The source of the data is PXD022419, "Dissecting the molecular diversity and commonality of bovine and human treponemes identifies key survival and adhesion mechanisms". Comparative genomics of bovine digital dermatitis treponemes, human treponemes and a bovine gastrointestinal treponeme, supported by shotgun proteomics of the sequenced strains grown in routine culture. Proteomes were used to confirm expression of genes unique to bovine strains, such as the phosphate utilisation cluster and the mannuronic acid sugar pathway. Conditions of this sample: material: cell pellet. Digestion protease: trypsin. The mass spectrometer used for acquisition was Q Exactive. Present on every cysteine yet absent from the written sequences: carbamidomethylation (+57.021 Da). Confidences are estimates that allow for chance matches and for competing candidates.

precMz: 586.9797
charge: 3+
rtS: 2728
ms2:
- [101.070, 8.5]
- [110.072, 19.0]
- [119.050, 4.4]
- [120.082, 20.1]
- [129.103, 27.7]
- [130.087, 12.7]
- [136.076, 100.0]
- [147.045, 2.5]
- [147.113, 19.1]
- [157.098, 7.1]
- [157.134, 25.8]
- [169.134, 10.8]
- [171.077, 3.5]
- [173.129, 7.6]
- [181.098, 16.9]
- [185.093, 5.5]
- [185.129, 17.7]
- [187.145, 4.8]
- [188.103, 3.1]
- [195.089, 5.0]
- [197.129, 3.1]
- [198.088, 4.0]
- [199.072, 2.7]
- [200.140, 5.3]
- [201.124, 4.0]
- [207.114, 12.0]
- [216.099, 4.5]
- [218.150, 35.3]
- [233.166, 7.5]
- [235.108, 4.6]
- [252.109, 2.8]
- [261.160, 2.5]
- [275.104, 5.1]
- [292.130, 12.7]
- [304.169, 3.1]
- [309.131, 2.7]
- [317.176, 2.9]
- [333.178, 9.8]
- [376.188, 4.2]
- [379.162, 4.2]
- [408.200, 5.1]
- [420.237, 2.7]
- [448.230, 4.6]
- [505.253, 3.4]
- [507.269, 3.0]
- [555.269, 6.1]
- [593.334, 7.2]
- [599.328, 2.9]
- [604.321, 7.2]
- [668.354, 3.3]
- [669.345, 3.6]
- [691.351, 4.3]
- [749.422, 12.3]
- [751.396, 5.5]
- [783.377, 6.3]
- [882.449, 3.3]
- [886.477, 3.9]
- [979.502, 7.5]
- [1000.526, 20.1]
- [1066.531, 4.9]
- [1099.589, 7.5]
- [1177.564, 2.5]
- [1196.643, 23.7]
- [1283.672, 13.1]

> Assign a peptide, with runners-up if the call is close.
IAYQSPVGGHGVFIDAK
Conf.: high, 99%

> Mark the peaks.
101.070 -> immonium Q | 110.072 -> immonium H | 120.082 -> immonium F | 129.103 -> y1-H2O | 130.087 -> y1-NH3 | 136.076 -> immonium Y | 147.113 -> y1 | 157.098 -> int VG | 157.134 -> a2 | 169.134 -> int PV-CO | 185.093 -> int SP | 185.129 -> b2 | 188.103 -> int QS-CO | 195.089 -> int GH | 197.129 -> int PV | 198.088 -> int QS-H2O | 200.140 -> y2-H2O | 201.124 -> y2-NH3 | 207.114 -> int AY-CO | 216.099 -> int QS | 218.150 -> y2 | 233.166 -> int FI-CO | 235.108 -> int AY | 252.109 -> int GGH | 261.160 -> int FI | 292.130 -> int YQ | 309.131 -> int GGHG | 333.178 -> y3 | 376.188 -> int FID | 379.162 -> int YQS | 448.230 -> int PVGGH | 505.253 -> int PVGGHG | 593.334 -> y5 | 749.422 -> y7 | 886.477 -> y8 | 1000.526 -> y10 | 1099.589 -> y11 | 1196.643 -> y12 | 1283.672 -> y13

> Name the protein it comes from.
Tryptophanase (tnaA, A0AAE6M6Z0, Treponema phagedenis), residues 336 to 352.